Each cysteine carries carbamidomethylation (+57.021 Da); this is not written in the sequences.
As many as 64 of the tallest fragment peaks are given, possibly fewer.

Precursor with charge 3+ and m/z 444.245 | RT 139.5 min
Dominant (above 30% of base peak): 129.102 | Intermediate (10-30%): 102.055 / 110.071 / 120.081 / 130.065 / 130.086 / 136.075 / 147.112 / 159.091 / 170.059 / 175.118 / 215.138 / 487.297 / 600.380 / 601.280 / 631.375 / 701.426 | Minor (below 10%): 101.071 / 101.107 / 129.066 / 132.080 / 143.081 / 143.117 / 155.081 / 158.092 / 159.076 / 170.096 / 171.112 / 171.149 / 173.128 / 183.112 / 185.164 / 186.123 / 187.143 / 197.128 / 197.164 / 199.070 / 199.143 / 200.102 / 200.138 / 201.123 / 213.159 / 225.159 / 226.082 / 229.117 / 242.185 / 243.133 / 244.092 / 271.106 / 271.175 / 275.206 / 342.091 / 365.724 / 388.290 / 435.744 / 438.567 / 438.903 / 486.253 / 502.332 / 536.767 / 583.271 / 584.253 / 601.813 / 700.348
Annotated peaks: y1-H2O at 129.10, imm E at 102.06, b5 at 601.28, y1-NH3 at 130.09, y1 at 147.11, y5 at 631.38, precursor-NH3^3 iso1 at 438.90, y4 at 502.33, y6^2 at 365.72, precursor-NH3^3 at 438.57, y2 at 275.21, y10^2 at 601.81, b5-NH3 at 584.25, b6 at 700.35, b2 at 242.19, a1 at 101.11, y3 at 388.29, b2-NH3 at 225.16, b4 at 486.25, b5-H2O at 583.27
Proposed sequence: KIEN(deam)DVENLKK (95%)
Molecular formula: C57H99N15O21
Cleavages seen: 9 of 10
Measured neutral mass: 1329.713 Da
Stretches of unproven order: E3-N4

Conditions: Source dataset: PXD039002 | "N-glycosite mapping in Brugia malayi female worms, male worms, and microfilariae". Sampled organism(s): Brugia malayi. Digestion protease: trypsin. The peptides were measured on Q Exactive.